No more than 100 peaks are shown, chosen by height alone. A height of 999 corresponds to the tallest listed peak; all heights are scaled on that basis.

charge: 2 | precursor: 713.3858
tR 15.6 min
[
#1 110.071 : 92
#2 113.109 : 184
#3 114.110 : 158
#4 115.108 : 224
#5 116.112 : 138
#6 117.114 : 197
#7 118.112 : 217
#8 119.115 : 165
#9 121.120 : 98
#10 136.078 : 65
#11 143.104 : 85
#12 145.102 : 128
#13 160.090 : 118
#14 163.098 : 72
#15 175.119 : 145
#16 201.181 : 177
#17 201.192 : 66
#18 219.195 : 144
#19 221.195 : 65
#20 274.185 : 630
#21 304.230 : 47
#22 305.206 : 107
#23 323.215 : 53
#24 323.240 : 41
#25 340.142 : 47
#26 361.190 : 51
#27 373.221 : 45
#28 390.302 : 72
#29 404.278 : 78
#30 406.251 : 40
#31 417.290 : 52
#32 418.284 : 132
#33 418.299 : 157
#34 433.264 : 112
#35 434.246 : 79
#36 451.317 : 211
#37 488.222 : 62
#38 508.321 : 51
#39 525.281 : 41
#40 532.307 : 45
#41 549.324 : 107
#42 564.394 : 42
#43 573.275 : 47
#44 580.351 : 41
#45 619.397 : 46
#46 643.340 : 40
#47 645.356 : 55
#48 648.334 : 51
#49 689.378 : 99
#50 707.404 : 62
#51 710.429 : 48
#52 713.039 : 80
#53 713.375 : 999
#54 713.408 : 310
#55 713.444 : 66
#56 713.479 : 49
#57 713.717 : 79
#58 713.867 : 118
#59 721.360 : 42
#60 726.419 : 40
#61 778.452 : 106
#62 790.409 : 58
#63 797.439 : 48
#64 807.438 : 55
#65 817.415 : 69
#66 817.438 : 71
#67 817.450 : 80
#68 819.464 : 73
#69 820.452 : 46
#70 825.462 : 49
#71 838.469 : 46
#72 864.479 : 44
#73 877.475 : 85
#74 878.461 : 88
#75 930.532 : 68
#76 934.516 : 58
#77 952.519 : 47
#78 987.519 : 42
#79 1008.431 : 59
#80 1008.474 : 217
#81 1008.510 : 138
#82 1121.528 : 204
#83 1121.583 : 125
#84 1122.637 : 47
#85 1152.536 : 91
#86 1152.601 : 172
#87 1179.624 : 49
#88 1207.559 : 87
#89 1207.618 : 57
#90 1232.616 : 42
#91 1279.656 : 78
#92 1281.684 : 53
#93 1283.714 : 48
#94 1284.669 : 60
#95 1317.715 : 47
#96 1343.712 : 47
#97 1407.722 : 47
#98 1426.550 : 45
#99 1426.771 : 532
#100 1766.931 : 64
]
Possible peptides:
1. (itraq8)-IMSAATSADVR - 98%
Residues whose order the peaks leave open: M2-S3, T6-D9
Identified fragments:
175.119 → y1
274.185 → y2
648.334 → y6
790.409 → y8
1008.474 → y10
418.299 → b1
707.404 → b4
778.452 → b5
1152.601 → b9
390.302 → a1
113.109 → reporter
114.110 → reporter
115.108 → reporter
116.112 → reporter
117.114 → reporter
118.112 → reporter
119.115 → reporter
121.120 → reporter

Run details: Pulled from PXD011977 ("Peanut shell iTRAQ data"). This one is from Arachis hypogaea. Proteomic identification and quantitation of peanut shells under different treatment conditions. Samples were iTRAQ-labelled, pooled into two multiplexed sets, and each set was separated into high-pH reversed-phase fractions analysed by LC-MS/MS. Sample conditions: run type: fraction series; material: shell; extract: high-pH reversed-phase peptide fraction; itraq channels: mixed treatment conditions. The protease used was trypsin. Which instrument? TripleTOF 5600.